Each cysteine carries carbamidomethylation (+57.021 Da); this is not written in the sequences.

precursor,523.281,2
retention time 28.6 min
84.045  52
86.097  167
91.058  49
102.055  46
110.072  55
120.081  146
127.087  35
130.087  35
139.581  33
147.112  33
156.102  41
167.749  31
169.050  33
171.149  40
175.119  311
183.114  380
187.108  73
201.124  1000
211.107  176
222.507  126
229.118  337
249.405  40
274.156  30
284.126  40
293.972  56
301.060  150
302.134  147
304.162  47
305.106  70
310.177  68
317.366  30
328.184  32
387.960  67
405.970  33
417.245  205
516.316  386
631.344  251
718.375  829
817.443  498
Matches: {"EVVSDVLER": 0.99}
Modifications: none; Monoisotopic mass: 1044.5451 Da; Share of listed intensity explained: 76%; Bond coverage: 7 of 8; Order not fixed by the main ion series: E1-V2
Matched peaks:
84.045  52 [immonium E-H2O]
86.097  167 [immonium L/I]
91.058  49 [n/a]
102.055  46 [a1]
110.072  55 [n/a]
120.081  146 [n/a]
127.087  35 [n/a]
130.087  35 [n/a]
139.581  33 [n/a]
147.112  33 [n/a]
156.102  41 [n/a]
167.749  31 [n/a]
169.050  33 [n/a]
171.149  40 [n/a]
175.119  311 [y1]
183.114  380 [n/a]
187.108  73 [internal-VS]
201.124  1000 [a2]
211.107  176 [b2-H2O]
222.507  126 [n/a]
229.118  337 [b2]
249.405  40 [n/a]
274.156  30 [n/a]
284.126  40 [internal-VSD-H2O]
293.972  56 [n/a]
301.060  150 [n/a]
302.134  147 [internal-VSD]
304.162  47 [y2]
305.106  70 [n/a]
310.177  68 [b3-H2O]
317.366  30 [n/a]
328.184  32 [b3]
387.960  67 [n/a]
405.970  33 [n/a]
417.245  205 [y3]
516.316  386 [y4]
631.344  251 [y5]
718.375  829 [y6]
817.443  498 [y7]

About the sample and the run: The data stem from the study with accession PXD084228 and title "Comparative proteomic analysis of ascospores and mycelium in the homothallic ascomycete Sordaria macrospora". Material from Sordaria macrospora was analysed. Recorded for this sample: genotype: wild type; medium: SWG medium. For digestion, trypsin was used. How were the spectra acquired? On Q Exactive HF, using HCD.